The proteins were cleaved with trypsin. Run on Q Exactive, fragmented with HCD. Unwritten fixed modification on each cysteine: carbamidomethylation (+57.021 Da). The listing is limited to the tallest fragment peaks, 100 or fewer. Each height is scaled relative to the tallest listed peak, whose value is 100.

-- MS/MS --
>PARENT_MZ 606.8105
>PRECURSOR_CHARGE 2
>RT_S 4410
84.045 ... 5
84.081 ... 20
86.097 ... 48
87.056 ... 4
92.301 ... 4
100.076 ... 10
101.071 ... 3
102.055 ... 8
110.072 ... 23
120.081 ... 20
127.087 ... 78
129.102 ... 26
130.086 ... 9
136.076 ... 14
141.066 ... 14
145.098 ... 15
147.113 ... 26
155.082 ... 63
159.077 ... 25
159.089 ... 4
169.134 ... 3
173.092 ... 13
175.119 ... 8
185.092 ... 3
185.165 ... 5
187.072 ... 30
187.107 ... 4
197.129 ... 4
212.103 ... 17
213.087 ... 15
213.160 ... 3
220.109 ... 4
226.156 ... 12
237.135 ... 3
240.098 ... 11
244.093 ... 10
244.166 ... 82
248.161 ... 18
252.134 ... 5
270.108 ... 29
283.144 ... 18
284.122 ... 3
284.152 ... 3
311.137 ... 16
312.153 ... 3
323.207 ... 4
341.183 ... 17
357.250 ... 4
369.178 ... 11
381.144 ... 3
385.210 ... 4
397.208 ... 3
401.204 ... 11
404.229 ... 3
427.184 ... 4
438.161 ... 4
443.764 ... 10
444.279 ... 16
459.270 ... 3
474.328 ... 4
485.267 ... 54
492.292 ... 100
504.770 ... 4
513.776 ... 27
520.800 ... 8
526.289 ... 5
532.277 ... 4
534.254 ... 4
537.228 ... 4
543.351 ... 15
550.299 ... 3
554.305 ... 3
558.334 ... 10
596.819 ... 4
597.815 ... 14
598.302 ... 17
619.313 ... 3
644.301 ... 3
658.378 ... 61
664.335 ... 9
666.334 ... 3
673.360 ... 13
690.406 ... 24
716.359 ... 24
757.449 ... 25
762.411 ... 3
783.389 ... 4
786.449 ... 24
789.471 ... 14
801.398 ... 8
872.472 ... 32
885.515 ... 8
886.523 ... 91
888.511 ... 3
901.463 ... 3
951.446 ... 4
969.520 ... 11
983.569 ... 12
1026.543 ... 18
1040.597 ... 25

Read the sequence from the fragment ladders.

The precursor at m/z 606.8105 with charge 2+ has a neutral mass of 1211.606 Da.

y fragments, read from the C-terminus, starting with one water and one proton (19.018):
y1 147.113: +128.095 = K
y2 244.166: +97.053 = P
y3 357.250: +113.084 = L/I
y4 444.279: +87.029 = S
y5 543.351: +99.072 = V
y6 658.378: +115.027 = D
y7 757.449: +99.071 = V
y8 872.472: +115.023 = D
y9 969.520: +97.048 = P
y10 1026.543: +57.023 = G
From the final y ion to the full peptide (MH+): 186.07 = perhaps W, or A + D, or E + G (order unknown)

Reading the b ions from the N-terminus, with a proton (1.007) as the start:
b ion 187.072: +186.065 = perhaps W, or A + D, or E + G (order unknown)
b ion 244.093: +57.021 = G

These singly charged ions give only part of the sequence: (186.065 Da)GPDVDVSLPK. Read L as L or I.

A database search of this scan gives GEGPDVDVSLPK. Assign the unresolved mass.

The gap of 186.065 is GE, calculated 186.064.
The peptide's calculated mass is 1211.603 Da.

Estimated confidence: very high, 99%
Peak identities: imm(E-H2O) 84.05, imm(K-NH3) 84.08, imm(L/I) 86.10, imm(E) 102.06, y1-H2O 129.10, y1-NH3 130.09, y1 147.11, a2 159.08, b2 187.07, y2-H2O 226.16, b3 244.09, y2 244.17, internal-GPD 270.11, internal-EGP 284.12, internal-PDV 312.15, y3 357.25, internal-GPDV 369.18, internal-VDVS 401.20, internal-PDVD 427.18, b5-H2O 438.16, y4 444.28, y9²⁺ 485.27, y10-H2O²⁺ 504.77, y10²⁺ 513.78, b6-H2O 537.23, y5 543.35, prec-NH3²⁺ 598.30, y6 658.38, y7 757.45, y8 872.47, b10-H2O 951.45, y9 969.52, y10 1026.54